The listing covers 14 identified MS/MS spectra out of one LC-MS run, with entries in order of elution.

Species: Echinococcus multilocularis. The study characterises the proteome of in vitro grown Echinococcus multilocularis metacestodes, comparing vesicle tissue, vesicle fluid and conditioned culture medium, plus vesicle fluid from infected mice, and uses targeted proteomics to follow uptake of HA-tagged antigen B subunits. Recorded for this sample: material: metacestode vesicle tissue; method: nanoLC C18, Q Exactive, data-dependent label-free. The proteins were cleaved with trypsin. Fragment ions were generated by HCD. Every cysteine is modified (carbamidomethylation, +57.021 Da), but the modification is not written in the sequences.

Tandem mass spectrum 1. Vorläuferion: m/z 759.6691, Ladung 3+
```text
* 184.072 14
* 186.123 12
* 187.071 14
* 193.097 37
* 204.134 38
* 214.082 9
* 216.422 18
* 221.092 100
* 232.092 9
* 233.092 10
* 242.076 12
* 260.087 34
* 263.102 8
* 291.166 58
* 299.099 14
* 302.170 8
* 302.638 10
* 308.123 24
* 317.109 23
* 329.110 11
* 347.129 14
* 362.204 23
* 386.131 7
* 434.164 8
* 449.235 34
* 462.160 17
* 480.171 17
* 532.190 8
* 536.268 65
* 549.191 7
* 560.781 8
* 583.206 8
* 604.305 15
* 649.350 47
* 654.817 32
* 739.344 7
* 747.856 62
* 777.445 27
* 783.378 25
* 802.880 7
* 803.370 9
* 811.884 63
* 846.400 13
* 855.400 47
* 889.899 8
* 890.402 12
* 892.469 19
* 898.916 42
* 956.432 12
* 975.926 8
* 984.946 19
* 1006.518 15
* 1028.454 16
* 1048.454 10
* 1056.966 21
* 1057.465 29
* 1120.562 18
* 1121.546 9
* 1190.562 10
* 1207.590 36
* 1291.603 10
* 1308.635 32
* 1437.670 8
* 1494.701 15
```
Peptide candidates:
  YGSGDSSGAGETSNNDKLSSASGK at M+1	99%
Peaks accounted for: {"186.123": "y2-18", "187.071": "int GE", "193.097": "a2", "204.134": "y2", "214.082": "int SSG-18", "221.092": "b2", "232.092": "int SSG", "242.076": "int SGD-18", "260.087": "int SGD", "291.166": "y3", "308.123": "b3", "317.109": "int GSGD", "362.204": "y4", "449.235": "y5", "462.160": "b5-18", "480.171": "b5", "536.268": "y6", "549.191": "b6-18", "560.781": "y11^2+", "604.305": "y12^2+", "649.350": "y7", "654.817": "y13^2+", "739.344": "y15-17^2+", "747.856": "y15^2+", "777.445": "y8", "783.378": "y16^2+", "802.880": "y17-18^2+", "803.370": "y17-17^2+", "811.884": "y17^2+", "846.400": "y18-18^2+", "855.400": "y18^2+", "890.402": "y19-17^2+", "892.469": "y9", "898.916": "y19^2+", "956.432": "y20^2+", "975.926": "y21-18^2+", "984.946": "y21^2+", "1006.518": "y10", "1028.454": "y22^2+", "1048.454": "y23-17^2+", "1056.966": "y23^2+", "1057.465": "y23^2+ isotope", "1120.562": "y11", "1190.562": "y12-17", "1207.590": "y12", "1291.603": "y13-17", "1308.635": "y13", "1437.670": "y14", "1494.701": "y15"}

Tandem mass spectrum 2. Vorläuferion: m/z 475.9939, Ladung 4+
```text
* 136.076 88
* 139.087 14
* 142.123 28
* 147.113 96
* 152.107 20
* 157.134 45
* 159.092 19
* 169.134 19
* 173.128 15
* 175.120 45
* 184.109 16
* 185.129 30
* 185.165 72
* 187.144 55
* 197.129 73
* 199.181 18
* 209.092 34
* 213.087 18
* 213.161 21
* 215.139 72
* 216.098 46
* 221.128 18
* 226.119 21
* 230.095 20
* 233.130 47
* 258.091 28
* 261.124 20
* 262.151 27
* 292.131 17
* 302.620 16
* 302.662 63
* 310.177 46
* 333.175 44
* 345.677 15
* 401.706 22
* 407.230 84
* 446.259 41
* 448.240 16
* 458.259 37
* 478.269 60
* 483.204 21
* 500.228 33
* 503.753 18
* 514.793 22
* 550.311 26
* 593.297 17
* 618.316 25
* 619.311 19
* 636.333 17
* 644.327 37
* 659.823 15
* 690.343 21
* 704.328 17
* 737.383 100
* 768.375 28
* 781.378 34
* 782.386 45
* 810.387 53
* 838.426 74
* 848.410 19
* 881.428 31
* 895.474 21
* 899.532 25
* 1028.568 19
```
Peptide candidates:
  NKPCLGWRPTPDAPYK at M+1	99%
Peaks accounted for: {"136.076": "imm(Y)", "147.113": "y1", "159.092": "imm(W)", "226.119": "b2-17", "310.177": "y2", "345.677": "y6^2+", "407.230": "y3", "478.269": "y4", "483.204": "b4-17", "500.228": "b4", "593.297": "y5", "644.327": "y11^2+", "690.343": "y6"}

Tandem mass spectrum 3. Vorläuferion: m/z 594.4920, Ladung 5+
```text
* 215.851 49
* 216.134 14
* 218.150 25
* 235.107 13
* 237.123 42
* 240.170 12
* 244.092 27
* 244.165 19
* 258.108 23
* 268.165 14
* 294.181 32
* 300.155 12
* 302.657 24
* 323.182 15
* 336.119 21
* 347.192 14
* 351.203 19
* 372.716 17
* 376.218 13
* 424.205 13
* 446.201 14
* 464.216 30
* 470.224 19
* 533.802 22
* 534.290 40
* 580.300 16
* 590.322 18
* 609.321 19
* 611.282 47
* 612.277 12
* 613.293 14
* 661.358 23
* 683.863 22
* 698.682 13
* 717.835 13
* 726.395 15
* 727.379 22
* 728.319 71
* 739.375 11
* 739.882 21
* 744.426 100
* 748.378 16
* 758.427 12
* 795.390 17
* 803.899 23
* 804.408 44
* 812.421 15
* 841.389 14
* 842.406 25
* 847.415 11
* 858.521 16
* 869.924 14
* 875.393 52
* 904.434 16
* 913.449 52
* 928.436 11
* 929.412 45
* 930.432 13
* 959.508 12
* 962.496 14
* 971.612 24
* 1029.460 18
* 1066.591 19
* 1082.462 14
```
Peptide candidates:
  TYKGYDFPGISDQENWHGKPLGTSAAK at M+1	99%
Peaks accounted for: {"218.150": "y2", "237.123": "a2", "244.092": "int DQ", "258.108": "int QE", "268.165": "int PGI", "323.182": "int HGK", "336.119": "int GYD", "372.716": "y8^2+", "376.218": "y4", "464.216": "int KGYD", "470.224": "int PGISD", "533.802": "y11^2+", "534.290": "y6", "613.293": "b5", "683.863": "y13^2+", "728.319": "b6", "739.375": "y14-18^2+", "739.882": "y14-17^2+", "744.426": "y8", "748.378": "y14^2+", "803.899": "y15-17^2+", "804.408": "y15-17^2+ isotope", "812.421": "y15^2+", "869.924": "y16^2+", "875.393": "b7", "904.434": "y17-18^2+", "913.449": "y17^2+", "1029.460": "b9", "1066.591": "y11"}

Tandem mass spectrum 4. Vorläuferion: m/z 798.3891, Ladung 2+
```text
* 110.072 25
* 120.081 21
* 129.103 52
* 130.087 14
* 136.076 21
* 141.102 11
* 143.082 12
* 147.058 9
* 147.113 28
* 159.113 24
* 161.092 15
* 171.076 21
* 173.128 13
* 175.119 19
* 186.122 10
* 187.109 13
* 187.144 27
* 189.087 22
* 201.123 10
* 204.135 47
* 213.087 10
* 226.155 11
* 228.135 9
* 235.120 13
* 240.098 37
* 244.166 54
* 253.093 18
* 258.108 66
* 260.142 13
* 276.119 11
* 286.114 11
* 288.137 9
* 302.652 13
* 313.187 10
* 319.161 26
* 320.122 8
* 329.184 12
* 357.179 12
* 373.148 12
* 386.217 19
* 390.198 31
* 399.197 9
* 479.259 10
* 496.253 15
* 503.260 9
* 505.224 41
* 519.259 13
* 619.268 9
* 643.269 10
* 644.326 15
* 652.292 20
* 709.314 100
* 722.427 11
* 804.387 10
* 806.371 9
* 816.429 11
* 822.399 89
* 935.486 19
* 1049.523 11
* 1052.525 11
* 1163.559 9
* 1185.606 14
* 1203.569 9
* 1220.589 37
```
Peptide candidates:
  TSSVGNNILGFDADGK at M+1	99%
Peaks accounted for: {"120.081": "imm(F)", "129.103": "y1-18", "130.087": "y1-17", "147.113": "y1", "161.092": "a2", "171.076": "b2-18", "186.122": "y2-18", "187.109": "y2-17", "189.087": "b2", "204.135": "y2", "228.135": "int NI", "258.108": "b3-18", "276.119": "b3", "286.114": "int GNN", "319.161": "y3", "320.122": "int GFD", "357.179": "b4-18", "390.198": "y4", "399.197": "int GNNI", "505.224": "y5", "643.269": "b7-17", "652.292": "y6", "709.314": "y7", "804.387": "y8-18", "822.399": "y8", "935.486": "y9", "1049.523": "y10", "1163.559": "y11", "1203.569": "y12-17", "1220.589": "y12"}

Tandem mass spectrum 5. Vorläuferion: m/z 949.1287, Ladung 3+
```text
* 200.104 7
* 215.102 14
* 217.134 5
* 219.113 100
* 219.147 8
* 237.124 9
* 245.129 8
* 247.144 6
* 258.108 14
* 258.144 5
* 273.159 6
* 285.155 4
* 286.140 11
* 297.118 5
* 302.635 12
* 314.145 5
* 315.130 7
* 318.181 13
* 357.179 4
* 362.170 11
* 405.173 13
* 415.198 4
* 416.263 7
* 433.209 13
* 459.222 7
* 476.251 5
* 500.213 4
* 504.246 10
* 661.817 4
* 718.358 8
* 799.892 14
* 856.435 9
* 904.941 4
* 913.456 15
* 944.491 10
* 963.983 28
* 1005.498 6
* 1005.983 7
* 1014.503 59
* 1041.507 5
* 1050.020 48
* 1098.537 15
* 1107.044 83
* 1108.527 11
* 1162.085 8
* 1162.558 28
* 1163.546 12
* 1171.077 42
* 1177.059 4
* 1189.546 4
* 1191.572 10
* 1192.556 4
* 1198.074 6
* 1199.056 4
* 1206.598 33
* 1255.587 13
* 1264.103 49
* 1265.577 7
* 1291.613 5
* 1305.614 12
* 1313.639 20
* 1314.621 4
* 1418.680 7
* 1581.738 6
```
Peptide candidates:
  AFVDAQNATTNLYLNSCPYREQIR at M+1	99%
Peaks accounted for: {"200.104": "int AQ", "215.102": "int VD", "219.113": "b2", "219.147": "int FV-28", "247.144": "int FV", "258.108": "int EQ", "273.159": "y4^2+", "286.140": "int VDA", "314.145": "int AQN", "315.130": "int DAQ", "318.181": "b3", "362.170": "int FVD", "415.198": "b4-18", "416.263": "y3", "433.209": "b4", "476.251": "a5", "504.246": "b5", "661.817": "y10^2+", "718.358": "y11^2+", "799.892": "y12^2+", "856.435": "y13^2+", "904.941": "y14-17^2+", "913.456": "y14^2+", "944.491": "y7-17", "963.983": "y15^2+", "1005.498": "y16-18^2+", "1005.983": "y16-17^2+", "1014.503": "y16^2+", "1041.507": "y17-17^2+", "1050.020": "y17^2+", "1098.537": "y18-17^2+", "1107.044": "y18^2+", "1162.558": "y19-17^2+", "1171.077": "y19^2+", "1198.074": "y20-17^2+", "1206.598": "y20^2+", "1255.587": "y21-17^2+", "1264.103": "y21^2+", "1305.614": "y10-17", "1313.639": "y22^2+", "1418.680": "y11-17", "1581.738": "y12-17"}

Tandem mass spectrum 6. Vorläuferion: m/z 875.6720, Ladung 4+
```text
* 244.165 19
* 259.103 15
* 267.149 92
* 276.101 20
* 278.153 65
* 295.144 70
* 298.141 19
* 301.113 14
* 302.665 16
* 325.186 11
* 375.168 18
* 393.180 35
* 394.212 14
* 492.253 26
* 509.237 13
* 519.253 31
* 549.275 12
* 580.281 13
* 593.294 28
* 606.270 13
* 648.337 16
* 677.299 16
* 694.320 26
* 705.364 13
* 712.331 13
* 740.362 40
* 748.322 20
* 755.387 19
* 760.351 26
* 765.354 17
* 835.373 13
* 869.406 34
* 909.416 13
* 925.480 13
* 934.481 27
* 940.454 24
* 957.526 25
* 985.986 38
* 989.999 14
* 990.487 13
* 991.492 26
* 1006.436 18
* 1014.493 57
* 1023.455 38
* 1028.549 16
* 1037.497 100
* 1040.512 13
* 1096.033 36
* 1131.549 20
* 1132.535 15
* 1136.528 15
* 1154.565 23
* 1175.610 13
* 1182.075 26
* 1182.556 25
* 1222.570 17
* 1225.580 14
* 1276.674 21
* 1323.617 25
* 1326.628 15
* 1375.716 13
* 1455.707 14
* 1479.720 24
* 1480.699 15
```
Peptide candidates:
  FFVDNAASGNITAYGPGLSHGVTGQPAEFTVDMK at M+1	99%
Peaks accounted for: {"259.103": "int SGN", "267.149": "a2", "278.153": "y2", "295.144": "b2", "298.141": "int PAE", "301.113": "int DNA", "325.186": "int GPGL", "375.168": "y3-18", "393.180": "y3", "394.212": "b3", "492.253": "y4", "509.237": "b4", "519.253": "y9^2+", "549.275": "int PGLSHG", "593.294": "y5", "677.299": "b6-17", "694.320": "b6", "740.362": "y6", "748.322": "b7-17", "765.354": "b7", "835.373": "b8-17", "869.406": "y7", "909.416": "b9", "940.454": "y8", "985.986": "y19^2+", "1006.436": "b10-17", "1014.493": "y20^2+", "1023.455": "b10", "1037.497": "y9", "1096.033": "y21^2+", "1131.549": "y22^2+", "1136.528": "b11", "1182.075": "y23^2+", "1222.570": "y11", "1323.617": "y12", "1479.720": "y14"}

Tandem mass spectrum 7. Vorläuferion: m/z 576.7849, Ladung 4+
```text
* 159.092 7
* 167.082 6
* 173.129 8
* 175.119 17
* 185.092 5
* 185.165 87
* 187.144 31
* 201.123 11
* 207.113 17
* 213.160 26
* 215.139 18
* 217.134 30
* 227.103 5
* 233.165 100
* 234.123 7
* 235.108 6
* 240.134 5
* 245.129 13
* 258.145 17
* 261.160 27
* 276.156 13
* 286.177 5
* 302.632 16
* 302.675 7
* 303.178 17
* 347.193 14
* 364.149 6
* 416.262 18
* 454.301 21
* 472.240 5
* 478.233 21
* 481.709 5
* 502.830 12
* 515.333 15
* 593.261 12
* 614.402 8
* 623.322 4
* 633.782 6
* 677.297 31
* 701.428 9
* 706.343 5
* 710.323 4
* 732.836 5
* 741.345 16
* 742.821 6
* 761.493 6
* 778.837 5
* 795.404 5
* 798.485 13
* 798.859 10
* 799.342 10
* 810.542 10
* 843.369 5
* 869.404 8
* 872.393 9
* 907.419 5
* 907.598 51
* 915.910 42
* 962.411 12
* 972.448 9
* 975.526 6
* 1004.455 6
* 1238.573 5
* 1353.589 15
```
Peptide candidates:
  VLFISFDGFRHDYLDMAEK at M+1	99%
Peaks accounted for: {"185.165": "a2", "213.160": "b2", "258.145": "y2-18", "276.156": "y2", "347.193": "y3", "478.233": "y4", "593.261": "y5", "706.343": "y6", "732.836": "y12-17^2+", "741.345": "y12^2+", "798.859": "y13^2+", "869.404": "y7", "872.393": "y14^2+", "915.910": "y15^2+", "972.448": "y16^2+"}

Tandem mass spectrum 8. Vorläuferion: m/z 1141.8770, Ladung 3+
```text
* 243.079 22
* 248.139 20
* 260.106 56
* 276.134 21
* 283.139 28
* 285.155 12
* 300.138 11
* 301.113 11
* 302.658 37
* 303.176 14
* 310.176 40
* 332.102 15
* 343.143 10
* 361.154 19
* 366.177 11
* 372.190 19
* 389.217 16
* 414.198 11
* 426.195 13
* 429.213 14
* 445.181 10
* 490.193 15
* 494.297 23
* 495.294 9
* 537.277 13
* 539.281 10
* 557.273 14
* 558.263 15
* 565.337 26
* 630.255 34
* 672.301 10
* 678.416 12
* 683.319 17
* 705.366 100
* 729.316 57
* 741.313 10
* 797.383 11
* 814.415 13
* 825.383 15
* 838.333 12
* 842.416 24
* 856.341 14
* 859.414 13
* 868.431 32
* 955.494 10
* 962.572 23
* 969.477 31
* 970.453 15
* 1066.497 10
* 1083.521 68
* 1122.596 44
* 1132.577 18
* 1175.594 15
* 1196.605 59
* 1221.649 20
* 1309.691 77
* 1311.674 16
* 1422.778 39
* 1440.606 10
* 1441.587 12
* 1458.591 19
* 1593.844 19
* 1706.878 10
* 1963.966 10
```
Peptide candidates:
  MQTEIDSNSDHSLPGQTMDLVCGNLLAAIYK at M+2	90%
Peaks accounted for: {"243.079": "b2-17", "260.106": "b2", "283.139": "int PGQ", "285.155": "int GNL", "310.176": "y2", "332.102": "int CGN", "343.143": "b3-18", "361.154": "b3", "490.193": "b4", "494.297": "y4", "565.337": "y5", "630.255": "int PGQTMD", "678.416": "y6", "962.572": "y9", "1122.596": "y10", "1221.649": "y11", "1440.606": "b13-18", "1441.587": "b13-17", "1458.591": "b13", "1963.966": "y18"}

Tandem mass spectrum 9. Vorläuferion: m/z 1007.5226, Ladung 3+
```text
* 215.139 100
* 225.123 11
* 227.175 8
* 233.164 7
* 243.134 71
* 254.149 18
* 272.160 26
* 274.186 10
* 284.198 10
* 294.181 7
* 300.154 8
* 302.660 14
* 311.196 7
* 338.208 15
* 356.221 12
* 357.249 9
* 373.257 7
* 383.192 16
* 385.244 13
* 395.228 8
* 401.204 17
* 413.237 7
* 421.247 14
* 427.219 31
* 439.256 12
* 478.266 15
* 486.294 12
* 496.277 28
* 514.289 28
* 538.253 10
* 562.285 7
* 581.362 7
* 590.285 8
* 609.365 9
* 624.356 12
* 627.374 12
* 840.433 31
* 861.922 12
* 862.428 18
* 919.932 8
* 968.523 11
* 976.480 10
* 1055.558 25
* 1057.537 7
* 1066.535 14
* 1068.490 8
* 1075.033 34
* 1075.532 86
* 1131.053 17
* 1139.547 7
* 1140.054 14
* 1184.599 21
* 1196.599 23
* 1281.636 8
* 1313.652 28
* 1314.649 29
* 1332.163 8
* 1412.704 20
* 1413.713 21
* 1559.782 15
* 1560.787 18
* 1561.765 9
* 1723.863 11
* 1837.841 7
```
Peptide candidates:
  EILTGILEPTLDYFVEESKSENHVVR at M+3	99%
Peaks accounted for: {"215.139": "a2", "225.123": "b2-18", "227.175": "int IL", "243.134": "b2", "254.149": "int LTG-18", "272.160": "int LTG", "274.186": "y2", "284.198": "int GIL", "338.208": "b3-18", "356.221": "b3", "373.257": "y3", "385.244": "int ILTG", "413.237": "int GILE", "427.219": "int PTLD", "439.256": "b4-18", "486.294": "a5", "496.277": "b5-18", "514.289": "b5", "590.285": "int PTLDY", "609.365": "b6-18", "624.356": "y5", "627.374": "b6", "840.433": "y7", "861.922": "y14^2+", "862.428": "y14^2+ isotope", "968.523": "y8", "1055.558": "y9", "1066.535": "y18-17^2+", "1075.033": "y18^2+", "1075.532": "y18^2+ isotope", "1131.053": "y19-17^2+", "1139.547": "y19^2+", "1140.054": "y19^2+ isotope", "1184.599": "y10", "1313.652": "y11", "1314.649": "b23-17^2+", "1412.704": "y12", "1413.713": "b25-17^2+", "1559.782": "y13", "1560.787": "y13 isotope", "1837.841": "y15"}

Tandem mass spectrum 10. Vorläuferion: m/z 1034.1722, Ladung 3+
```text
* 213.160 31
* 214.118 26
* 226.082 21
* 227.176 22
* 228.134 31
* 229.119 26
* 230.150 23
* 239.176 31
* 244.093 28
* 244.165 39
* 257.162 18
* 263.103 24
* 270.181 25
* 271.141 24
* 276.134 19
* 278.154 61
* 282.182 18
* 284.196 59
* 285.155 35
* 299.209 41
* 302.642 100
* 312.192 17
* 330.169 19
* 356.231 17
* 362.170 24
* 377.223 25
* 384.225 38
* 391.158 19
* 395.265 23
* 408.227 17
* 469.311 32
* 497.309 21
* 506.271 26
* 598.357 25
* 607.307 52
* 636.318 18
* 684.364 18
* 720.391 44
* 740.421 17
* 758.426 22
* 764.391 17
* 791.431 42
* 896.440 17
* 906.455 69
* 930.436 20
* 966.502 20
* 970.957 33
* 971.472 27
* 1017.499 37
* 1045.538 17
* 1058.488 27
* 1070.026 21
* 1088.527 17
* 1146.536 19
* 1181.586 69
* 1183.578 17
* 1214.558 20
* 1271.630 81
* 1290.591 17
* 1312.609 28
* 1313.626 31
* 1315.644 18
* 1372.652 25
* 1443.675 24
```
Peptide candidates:
  GIVGGITPITKEDMNEMMFQDALTEVMK at M+2	90%
  GIVGGITPITKEDMN[Deamidated]EMMFQDALTEVMK at M+1	5%
The extra dalton could be deamidation or an isotope peak.
Peaks accounted for, assuming the first: {"214.118": "int VGG", "228.134": "int GGI", "270.181": "b3", "278.154": "y2", "312.192": "int ITP", "356.231": "a5", "377.223": "y3", "384.225": "b5", "391.158": "int FQD", "469.311": "a6", "497.309": "b6", "506.271": "y4", "598.357": "b7", "607.307": "y5", "720.391": "y6", "791.431": "y7", "906.455": "y8", "1017.499": "y9-17", "1088.527": "b20-17^2+", "1181.586": "y10", "1312.609": "y11", "1443.675": "y12"}

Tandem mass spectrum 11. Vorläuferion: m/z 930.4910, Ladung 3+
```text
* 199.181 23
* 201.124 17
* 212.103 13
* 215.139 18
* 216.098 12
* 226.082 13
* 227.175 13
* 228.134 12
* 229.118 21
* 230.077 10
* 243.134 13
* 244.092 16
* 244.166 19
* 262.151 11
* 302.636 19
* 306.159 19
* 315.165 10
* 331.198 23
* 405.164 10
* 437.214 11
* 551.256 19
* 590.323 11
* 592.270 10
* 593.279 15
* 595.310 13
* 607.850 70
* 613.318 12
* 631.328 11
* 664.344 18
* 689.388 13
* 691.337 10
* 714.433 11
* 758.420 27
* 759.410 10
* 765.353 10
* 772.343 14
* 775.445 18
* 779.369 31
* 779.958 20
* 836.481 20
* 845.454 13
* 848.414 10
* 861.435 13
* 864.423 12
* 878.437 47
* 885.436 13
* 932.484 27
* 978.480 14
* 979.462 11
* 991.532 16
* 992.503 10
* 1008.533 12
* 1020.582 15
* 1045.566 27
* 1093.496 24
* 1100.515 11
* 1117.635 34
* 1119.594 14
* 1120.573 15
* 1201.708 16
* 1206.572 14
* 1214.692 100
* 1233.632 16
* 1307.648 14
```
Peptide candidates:
  LDVSDNQLSQVSSSLPPALFSLNLSR at M+2	90%
Peaks accounted for: {"201.124": "a2", "229.118": "b2", "262.151": "y2", "315.165": "int SQV", "607.850": "y11^2+", "689.388": "y6", "772.343": "b7", "885.436": "b8", "1020.582": "y9", "1100.515": "b10", "1117.635": "y10", "1214.692": "y11"}

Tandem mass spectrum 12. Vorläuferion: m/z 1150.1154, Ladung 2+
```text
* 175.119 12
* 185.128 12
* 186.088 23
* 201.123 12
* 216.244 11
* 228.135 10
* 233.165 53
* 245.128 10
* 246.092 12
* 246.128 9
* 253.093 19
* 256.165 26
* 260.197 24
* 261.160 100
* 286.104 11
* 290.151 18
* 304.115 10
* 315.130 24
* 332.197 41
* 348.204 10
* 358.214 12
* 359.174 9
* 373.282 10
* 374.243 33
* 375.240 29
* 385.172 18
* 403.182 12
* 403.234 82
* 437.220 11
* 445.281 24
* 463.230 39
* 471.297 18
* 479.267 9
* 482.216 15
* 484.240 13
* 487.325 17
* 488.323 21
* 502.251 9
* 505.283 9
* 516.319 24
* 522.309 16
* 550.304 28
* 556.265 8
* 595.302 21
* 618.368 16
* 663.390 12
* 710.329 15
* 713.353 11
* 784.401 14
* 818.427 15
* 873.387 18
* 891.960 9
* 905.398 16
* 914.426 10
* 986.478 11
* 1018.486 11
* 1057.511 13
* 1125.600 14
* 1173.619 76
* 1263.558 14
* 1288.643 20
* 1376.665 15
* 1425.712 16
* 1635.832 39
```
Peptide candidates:
  IFIAAFPLHDPSEELMNLLK at M+1	99%
Peaks accounted for: {"185.128": "int IA", "228.135": "int NL", "233.165": "a2", "245.128": "int FP", "246.092": "int MN", "253.093": "int HD", "256.165": "int IAA", "260.197": "y2", "261.160": "b2", "290.151": "int AAF", "332.197": "int FIA", "348.204": "int PLH", "358.214": "int FPL", "359.174": "int LMN", "373.282": "y3", "374.243": "b3", "403.234": "int FIAA", "445.281": "b4", "463.230": "int PLHD", "487.325": "y4", "488.323": "a5", "516.319": "b5", "556.265": "int PSEEL", "618.368": "y5", "663.390": "b6", "713.353": "y12^2+", "784.401": "b14^2+", "818.427": "y14^2+", "891.960": "y15^2+", "1125.600": "b10", "1173.619": "y10", "1288.643": "y11", "1425.712": "y12", "1635.832": "y14"}

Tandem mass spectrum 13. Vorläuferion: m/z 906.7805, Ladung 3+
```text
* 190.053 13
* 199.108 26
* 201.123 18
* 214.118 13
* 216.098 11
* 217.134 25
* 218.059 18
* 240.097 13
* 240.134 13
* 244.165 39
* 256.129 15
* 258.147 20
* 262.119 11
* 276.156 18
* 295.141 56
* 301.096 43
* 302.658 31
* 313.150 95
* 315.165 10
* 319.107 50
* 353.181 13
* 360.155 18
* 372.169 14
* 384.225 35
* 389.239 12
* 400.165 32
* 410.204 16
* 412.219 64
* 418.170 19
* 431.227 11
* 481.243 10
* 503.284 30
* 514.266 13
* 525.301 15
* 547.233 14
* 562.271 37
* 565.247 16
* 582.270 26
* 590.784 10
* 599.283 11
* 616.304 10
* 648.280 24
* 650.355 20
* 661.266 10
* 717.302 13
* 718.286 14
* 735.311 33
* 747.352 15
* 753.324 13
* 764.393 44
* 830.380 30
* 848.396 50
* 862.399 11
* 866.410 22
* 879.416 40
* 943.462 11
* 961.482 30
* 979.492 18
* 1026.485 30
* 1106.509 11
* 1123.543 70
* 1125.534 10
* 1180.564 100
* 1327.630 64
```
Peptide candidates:
  CGTVFTSIIPTNVFGPFDNFNLEK at M+1	95%
Peaks accounted for: {"199.108": "int PT", "201.123": "int TV", "214.118": "int NV", "216.098": "int TN", "218.059": "b2", "258.147": "y2-18", "262.119": "int NF", "276.156": "y2", "295.141": "int PTN-18", "301.096": "b3-18", "313.150": "int PTN", "315.165": "int TNV", "319.107": "b3", "360.155": "int PFD", "389.239": "y3", "400.165": "b4-18", "412.219": "int PTNV", "418.170": "b4", "503.284": "y4", "547.233": "b5-18", "562.271": "y9^2+", "565.247": "b5", "582.270": "y10-17^2+", "590.784": "y10^2+", "616.304": "int PTNVFG", "648.280": "b6-18", "650.355": "y5", "735.311": "b7-18", "753.324": "b7", "764.393": "y6", "848.396": "b8-18", "862.399": "y7-17", "866.410": "b8", "879.416": "y7", "961.482": "b9-18", "979.492": "b9", "1026.485": "y8", "1106.509": "y9-17", "1123.543": "y9", "1180.564": "y10", "1327.630": "y11"}

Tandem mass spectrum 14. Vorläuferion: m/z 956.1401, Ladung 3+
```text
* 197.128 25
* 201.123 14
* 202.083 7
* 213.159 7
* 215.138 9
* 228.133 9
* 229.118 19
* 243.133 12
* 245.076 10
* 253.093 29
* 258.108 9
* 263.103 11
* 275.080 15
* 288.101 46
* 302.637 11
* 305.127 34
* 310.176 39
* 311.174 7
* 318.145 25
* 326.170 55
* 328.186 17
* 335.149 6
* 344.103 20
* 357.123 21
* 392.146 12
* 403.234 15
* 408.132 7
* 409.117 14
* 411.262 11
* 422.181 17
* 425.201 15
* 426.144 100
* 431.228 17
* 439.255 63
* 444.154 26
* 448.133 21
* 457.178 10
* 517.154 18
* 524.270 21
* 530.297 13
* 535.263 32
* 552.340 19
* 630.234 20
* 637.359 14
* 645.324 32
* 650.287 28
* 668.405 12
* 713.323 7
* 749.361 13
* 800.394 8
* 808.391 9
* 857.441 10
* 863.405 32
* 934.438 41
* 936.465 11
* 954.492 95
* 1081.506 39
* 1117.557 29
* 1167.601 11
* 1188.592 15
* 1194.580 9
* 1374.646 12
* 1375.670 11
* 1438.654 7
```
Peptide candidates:
  EVVLNIAQDNALFDELFANVDLSCR at M+1	98%
Peaks accounted for: {"201.123": "a2", "229.118": "b2", "310.176": "b3-18", "328.186": "b3", "335.149": "y2", "392.146": "int FDE", "422.181": "y3", "535.263": "y4", "650.287": "y5", "668.405": "b6", "749.361": "y6", "863.405": "y7", "934.438": "y8", "1081.506": "y9", "1167.601": "b11", "1194.580": "y10", "1438.654": "y12"}